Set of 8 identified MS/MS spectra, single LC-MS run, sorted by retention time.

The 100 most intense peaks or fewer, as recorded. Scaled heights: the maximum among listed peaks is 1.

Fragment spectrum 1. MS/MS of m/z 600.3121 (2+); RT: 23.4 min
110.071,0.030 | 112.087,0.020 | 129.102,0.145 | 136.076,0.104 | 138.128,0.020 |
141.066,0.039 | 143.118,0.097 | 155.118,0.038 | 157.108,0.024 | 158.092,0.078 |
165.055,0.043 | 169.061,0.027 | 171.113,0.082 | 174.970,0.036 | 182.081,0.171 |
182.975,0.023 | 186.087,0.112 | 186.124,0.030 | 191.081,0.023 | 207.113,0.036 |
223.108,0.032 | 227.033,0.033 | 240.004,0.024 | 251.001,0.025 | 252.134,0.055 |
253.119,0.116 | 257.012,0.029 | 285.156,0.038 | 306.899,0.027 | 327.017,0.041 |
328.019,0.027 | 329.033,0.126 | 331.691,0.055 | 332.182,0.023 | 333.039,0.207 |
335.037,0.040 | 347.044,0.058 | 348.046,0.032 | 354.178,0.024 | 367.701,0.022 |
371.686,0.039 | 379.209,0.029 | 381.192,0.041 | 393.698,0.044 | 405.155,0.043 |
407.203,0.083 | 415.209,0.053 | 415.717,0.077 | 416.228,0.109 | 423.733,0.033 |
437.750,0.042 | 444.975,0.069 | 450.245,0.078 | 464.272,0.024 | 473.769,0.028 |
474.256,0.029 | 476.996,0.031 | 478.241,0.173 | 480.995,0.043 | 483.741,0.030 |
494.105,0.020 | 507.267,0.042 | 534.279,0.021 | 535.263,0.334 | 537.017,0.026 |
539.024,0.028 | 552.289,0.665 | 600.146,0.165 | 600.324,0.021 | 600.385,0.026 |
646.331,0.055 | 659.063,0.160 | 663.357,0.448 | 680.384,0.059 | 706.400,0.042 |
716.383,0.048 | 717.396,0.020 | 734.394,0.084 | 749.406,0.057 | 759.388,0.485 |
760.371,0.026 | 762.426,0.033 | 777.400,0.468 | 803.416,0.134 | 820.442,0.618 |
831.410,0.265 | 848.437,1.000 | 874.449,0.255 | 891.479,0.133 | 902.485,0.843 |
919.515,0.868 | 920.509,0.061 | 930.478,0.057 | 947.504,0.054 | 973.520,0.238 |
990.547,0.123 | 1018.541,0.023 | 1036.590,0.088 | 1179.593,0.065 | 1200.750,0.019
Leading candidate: RSYAGKNAVAY (firm)
Ions assigned: 182.081 y1, 253.119 y2, 407.203 b3, 478.241 b4, 535.263 b5, 663.357 b6, 332.182 b6^2, 777.400 b7, 848.437 b8, 947.504 b9, 474.256 b9^2, 1018.541 b10, 646.331 b6-NH3, 759.388 b7-H2O, 760.371 b7-NH3, 831.410 b8-NH3, 415.717 b8-H2O^2, 930.478 b9-NH3, 379.209 a3, 450.245 a4, 507.267 a5, 749.406 a7, 820.442 a8, 919.515 a9, 990.547 a10, 285.156 internal NAV, 112.087 R-NH3 immonium, 136.076 Y immonium

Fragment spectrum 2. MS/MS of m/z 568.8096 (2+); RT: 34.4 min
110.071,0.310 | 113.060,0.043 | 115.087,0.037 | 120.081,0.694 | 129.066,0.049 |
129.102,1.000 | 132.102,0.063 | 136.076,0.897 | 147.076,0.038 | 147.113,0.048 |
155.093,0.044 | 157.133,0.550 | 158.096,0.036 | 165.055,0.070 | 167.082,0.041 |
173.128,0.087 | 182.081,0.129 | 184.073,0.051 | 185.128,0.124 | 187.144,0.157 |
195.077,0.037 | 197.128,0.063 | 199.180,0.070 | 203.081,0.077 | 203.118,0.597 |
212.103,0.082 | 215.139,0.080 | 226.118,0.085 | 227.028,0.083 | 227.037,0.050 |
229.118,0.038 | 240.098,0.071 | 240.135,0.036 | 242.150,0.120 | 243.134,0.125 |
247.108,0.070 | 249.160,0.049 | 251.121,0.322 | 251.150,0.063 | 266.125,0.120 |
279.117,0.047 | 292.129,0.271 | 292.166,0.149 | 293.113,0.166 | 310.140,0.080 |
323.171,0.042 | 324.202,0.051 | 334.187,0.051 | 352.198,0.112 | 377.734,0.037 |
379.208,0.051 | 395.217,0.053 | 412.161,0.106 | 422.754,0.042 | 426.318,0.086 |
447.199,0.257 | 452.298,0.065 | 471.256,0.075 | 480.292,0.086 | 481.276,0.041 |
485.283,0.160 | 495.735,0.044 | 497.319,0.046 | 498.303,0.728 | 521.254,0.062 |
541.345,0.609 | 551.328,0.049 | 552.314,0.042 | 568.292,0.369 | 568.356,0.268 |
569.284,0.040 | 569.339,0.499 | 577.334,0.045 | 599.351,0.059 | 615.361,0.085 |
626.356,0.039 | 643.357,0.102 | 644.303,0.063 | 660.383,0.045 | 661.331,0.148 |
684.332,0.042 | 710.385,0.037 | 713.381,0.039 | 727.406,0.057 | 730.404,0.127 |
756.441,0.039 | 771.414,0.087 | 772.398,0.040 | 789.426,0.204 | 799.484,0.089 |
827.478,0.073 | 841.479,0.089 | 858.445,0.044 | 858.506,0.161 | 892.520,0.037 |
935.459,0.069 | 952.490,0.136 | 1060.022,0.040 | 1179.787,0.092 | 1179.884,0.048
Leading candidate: ALYKTLHQY (firm)
Ions assigned: 182.081 y1, 310.140 y2, 447.199 y3, 661.331 y5, 789.426 y6, 395.217 y6^2, 952.490 y7, 185.128 b2, 577.334 b5, 827.478 b7, 292.129 y2-H2O, 293.113 y2-NH3, 644.303 y5-NH3, 771.414 y6-H2O, 772.398 y6-NH3, 935.459 y7-NH3, 157.133 a2, 799.484 a7, 334.187 internal TLH-H2O, 352.198 internal TLH, 379.208 internal LHQ, 480.292 internal KTLH, 110.071 H immonium, 136.076 Y immonium

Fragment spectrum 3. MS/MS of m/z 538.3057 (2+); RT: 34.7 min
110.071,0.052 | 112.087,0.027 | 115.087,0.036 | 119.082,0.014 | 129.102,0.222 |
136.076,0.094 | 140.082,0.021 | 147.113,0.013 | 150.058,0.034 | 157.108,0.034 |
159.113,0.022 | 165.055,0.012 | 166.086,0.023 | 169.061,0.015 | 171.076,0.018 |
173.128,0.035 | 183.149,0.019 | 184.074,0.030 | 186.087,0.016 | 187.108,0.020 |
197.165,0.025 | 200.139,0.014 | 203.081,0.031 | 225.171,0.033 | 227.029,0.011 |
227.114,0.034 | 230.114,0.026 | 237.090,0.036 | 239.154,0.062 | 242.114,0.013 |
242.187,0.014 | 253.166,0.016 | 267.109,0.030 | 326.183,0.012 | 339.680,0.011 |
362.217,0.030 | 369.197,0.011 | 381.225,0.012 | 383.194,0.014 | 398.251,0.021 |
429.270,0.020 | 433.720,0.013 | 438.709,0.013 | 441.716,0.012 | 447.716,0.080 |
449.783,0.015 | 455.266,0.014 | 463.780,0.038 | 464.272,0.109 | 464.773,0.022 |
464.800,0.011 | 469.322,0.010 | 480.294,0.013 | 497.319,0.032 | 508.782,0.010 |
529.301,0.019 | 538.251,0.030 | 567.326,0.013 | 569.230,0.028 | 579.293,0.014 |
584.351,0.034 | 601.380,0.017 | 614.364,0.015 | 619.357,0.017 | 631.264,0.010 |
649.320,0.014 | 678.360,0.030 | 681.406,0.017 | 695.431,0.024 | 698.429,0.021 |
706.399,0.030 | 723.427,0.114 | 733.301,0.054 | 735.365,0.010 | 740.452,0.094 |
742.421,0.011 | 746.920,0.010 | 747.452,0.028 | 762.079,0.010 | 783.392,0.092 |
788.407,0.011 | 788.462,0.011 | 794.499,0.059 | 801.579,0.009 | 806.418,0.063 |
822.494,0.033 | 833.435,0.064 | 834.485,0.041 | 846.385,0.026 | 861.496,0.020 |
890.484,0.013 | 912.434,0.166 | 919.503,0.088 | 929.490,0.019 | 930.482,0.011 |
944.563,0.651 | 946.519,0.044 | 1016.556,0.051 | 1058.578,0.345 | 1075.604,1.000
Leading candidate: RIQVSRVSM (firm)
Ions assigned: 150.058 y1, 237.090 y2, 579.293 y5, 678.360 y6, 339.680 y6^2, 806.418 y7, 919.503 y8, 398.251 b3, 497.319 b4, 584.351 b5, 740.452 b6, 463.780 b8^2, 788.407 y7-H2O, 253.166 b2-NH3, 381.225 b3-NH3, 480.294 b4-NH3, 567.326 b5-NH3, 723.427 b6-NH3, 362.217 b6-NH3^2, 822.494 b7-NH3, 455.266 b8-NH3^2, 469.322 a4, 529.301 parent-H2O^2, 1075.604 parent, 112.087 R-NH3 immonium

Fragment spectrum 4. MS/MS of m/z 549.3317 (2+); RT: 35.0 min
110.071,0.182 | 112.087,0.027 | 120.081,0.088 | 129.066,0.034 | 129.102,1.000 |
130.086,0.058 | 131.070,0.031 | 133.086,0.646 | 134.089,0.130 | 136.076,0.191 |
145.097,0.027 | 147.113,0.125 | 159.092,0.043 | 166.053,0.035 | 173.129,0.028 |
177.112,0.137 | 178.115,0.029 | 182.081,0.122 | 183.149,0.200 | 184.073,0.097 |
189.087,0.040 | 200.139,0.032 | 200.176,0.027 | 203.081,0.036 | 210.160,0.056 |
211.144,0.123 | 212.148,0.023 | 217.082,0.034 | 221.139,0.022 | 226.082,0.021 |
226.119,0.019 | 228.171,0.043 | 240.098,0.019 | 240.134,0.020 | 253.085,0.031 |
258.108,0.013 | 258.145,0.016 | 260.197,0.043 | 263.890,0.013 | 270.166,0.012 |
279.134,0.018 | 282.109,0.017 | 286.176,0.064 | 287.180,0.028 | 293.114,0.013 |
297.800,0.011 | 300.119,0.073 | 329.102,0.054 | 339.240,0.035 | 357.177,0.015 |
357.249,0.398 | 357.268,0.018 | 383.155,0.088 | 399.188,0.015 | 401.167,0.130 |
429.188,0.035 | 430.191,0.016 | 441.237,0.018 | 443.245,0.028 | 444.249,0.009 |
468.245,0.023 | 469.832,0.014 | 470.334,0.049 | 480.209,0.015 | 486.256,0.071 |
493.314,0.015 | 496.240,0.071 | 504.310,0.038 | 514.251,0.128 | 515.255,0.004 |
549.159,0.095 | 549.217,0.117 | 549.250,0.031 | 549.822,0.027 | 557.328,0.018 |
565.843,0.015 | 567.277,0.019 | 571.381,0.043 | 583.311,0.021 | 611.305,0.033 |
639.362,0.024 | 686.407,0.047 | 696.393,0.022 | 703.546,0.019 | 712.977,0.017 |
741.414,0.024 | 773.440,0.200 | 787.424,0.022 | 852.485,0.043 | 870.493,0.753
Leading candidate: KVPSDTLPLK (firm)
Ions assigned: 147.113 y1, 260.197 y2, 357.249 y3, 470.334 y4, 571.381 y5, 686.407 y6, 773.440 y7, 870.493 y8, 228.171 b2, 741.414 b7, 129.102 y1-H2O, 130.086 y1-NH3, 339.240 y3-H2O, 852.485 y8-H2O, 210.160 b2-H2O, 211.144 b2-NH3, 611.305 b6-NH3, 200.176 a2, 282.109 internal PSD-H2O, 300.119 internal PSD, 399.188 internal VPSD, 401.167 internal PSDT, 514.251 internal PSDTL, 212.148 b2-NH3+i, 515.255 internal PSDTL+i

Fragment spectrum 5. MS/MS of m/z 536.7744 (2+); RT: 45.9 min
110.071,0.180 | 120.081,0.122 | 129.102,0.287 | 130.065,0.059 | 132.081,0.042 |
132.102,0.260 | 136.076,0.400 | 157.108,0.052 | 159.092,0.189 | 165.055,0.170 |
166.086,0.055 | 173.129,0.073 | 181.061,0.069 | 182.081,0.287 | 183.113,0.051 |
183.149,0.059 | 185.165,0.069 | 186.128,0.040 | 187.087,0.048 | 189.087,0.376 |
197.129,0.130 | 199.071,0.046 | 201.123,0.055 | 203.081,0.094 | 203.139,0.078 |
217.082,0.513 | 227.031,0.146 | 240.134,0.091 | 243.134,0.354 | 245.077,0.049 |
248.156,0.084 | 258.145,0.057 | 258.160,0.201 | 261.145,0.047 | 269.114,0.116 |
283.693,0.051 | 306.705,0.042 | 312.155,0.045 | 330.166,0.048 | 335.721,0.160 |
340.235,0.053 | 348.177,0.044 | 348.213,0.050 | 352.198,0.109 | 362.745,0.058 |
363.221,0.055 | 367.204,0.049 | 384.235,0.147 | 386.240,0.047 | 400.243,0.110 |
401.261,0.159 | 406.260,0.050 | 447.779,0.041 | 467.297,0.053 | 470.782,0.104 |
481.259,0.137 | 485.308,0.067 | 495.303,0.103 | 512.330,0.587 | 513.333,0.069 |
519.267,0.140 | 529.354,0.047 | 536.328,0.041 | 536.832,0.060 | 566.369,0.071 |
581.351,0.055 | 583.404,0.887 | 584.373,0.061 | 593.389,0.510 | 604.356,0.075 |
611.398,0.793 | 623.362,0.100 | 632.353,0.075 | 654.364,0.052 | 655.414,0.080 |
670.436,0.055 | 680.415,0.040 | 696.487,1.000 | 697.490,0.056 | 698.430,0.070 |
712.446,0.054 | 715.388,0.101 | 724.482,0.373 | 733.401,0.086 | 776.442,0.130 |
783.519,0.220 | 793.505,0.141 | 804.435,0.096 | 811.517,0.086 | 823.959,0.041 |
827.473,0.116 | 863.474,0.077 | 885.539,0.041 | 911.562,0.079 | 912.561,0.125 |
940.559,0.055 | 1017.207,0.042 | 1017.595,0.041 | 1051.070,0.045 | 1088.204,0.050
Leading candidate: RQFSITASY (good)
Ions assigned: 182.081 y1, 269.114 y2, 519.267 b4, 632.353 b5, 733.401 b6, 367.204 b6^2, 804.435 b7, 715.388 b6-H2O, 604.356 a5, 776.442 a7, 120.081 F immonium, 136.076 Y immonium
Probable co-eluting peptide: RLNKVISEL/2 at m/z 536.33, with 132.102 y1, 261.145 y2, 348.177 y3, 384.235 b3, 512.330 b4, 611.398 b5, 724.482 b6, 811.517 b7, 940.559 b8

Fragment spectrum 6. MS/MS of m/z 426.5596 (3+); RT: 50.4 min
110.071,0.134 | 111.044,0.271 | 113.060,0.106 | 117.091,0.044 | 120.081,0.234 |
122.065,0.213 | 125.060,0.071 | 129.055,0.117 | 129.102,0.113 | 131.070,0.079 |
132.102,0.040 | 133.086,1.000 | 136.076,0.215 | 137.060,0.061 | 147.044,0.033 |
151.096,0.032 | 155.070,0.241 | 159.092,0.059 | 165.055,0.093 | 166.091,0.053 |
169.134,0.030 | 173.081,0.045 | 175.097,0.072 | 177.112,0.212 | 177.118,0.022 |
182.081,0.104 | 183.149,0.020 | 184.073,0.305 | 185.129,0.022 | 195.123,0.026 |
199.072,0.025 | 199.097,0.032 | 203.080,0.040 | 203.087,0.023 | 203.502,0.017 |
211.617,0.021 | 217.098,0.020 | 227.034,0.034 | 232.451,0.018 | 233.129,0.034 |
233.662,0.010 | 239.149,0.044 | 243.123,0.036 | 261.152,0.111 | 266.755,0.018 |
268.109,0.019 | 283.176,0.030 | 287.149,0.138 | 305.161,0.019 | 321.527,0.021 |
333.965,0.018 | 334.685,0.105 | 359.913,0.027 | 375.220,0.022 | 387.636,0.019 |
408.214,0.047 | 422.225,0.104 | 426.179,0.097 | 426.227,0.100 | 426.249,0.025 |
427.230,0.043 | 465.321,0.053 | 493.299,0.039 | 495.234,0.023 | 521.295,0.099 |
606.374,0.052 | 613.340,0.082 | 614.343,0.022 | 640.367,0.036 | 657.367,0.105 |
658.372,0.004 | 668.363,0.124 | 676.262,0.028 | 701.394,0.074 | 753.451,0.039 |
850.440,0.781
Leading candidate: RQHVFLVSEY (good)
Ions assigned: 182.081 y1, 422.225 b3, 211.617 b3^2, 521.295 b4, 261.152 b4^2, 668.363 b5, 334.685 b5^2, 493.299 a4, 640.367 a5, 110.071 H immonium, 120.081 F immonium, 136.076 Y immonium

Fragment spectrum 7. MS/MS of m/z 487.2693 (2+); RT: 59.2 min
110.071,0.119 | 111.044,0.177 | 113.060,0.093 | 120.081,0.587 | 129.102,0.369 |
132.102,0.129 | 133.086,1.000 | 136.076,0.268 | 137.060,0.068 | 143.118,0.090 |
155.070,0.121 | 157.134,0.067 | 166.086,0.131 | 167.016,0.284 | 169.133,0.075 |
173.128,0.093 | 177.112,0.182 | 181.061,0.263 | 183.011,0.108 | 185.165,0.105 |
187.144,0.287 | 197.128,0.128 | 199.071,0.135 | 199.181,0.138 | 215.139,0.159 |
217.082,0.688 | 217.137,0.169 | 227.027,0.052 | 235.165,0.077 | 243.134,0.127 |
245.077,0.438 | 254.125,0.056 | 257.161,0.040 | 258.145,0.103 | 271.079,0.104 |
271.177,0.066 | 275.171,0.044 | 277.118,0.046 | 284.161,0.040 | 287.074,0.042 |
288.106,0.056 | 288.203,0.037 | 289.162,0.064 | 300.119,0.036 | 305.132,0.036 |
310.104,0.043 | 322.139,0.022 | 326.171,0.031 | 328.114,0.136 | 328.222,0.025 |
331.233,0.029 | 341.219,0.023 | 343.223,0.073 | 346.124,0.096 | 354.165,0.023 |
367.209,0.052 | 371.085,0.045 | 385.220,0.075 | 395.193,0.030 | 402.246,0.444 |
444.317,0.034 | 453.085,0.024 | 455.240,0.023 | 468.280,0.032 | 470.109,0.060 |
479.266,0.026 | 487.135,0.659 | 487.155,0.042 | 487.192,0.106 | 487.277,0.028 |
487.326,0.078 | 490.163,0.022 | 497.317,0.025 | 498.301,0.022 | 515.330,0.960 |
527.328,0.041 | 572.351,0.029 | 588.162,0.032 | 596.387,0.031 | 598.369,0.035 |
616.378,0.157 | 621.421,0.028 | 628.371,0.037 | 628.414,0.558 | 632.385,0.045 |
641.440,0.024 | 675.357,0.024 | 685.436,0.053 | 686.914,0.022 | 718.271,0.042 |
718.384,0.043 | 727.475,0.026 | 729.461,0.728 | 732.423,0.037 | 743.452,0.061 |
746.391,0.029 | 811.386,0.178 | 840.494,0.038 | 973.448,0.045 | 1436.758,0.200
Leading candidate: DETLLNRL (firm)
Ions assigned: 132.102 y1, 288.203 y2, 402.246 y3, 515.330 y4, 628.414 y5, 729.461 y6, 245.077 b2, 346.124 b3, 271.177 y2-NH3, 385.220 y3-NH3, 497.317 y4-H2O, 498.301 y4-NH3, 840.494 y7-H2O, 328.114 b3-H2O, 217.082 a2, 328.222 internal TLL, 341.219 internal LLN

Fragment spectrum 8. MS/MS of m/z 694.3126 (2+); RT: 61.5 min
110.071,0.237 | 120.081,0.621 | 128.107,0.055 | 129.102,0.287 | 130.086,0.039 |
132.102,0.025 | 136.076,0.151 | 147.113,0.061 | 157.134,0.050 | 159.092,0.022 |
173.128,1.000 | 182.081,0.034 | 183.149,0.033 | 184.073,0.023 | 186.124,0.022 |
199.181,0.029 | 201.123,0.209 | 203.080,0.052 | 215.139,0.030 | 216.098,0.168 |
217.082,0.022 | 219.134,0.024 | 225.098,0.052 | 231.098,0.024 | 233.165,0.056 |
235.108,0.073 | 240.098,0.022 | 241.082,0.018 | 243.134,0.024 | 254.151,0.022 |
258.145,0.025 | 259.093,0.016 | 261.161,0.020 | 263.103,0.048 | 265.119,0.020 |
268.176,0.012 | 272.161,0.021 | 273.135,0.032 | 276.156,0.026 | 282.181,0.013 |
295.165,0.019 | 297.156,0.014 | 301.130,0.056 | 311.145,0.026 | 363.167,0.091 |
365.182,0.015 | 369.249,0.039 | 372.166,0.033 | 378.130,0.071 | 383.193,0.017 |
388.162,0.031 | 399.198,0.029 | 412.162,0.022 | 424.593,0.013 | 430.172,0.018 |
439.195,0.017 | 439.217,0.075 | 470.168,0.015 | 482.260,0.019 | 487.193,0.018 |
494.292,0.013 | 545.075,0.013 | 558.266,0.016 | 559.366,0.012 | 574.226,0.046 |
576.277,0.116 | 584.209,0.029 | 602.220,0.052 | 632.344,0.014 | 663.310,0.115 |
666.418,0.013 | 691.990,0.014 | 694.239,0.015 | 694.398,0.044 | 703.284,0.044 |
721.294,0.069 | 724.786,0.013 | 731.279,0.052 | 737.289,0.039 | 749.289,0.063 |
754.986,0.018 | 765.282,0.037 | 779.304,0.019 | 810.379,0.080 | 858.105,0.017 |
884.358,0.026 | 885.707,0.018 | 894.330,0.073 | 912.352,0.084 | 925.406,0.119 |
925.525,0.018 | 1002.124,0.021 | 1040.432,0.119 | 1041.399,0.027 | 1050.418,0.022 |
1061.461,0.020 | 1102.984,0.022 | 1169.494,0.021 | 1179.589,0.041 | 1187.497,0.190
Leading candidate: SIFDDFSHYEK (firm)
Ions assigned: 147.113 y1, 276.156 y2, 439.217 y3, 576.277 y4, 663.310 y5, 810.379 y6, 925.406 y7, 1040.432 y8, 1187.497 y9, 201.123 b2, 129.102 y1-H2O, 130.086 y1-NH3, 258.145 y2-H2O, 558.266 y4-H2O, 1169.494 y9-H2O, 173.128 a2, 225.098 internal SH, 233.165 internal IF-CO, 235.108 internal FS, 261.161 internal IF, 263.103 internal FD, 273.135 internal HY-CO, 301.130 internal HY, 372.166 internal FSH, 378.130 internal FDD, 388.162 internal SHY, 412.162 internal HYE-H2O, 430.172 internal HYE, 487.193 internal DFSH, 110.071 H immonium, 120.081 F immonium, 136.076 Y immonium

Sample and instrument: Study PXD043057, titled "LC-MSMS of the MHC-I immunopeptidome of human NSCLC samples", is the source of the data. Source species: Homo sapiens. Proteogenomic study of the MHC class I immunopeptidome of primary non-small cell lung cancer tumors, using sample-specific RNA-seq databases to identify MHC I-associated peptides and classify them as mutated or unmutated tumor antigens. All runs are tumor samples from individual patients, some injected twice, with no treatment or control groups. Recorded for this sample: material: lung tumor tissue; clinical group: non-small cell lung carcinoma; extract: MHC class I immunoprecipitation (W6/32), eluted peptides. The peptides were not produced by a protease digestion step. For these measurements the instrument was orbitrap.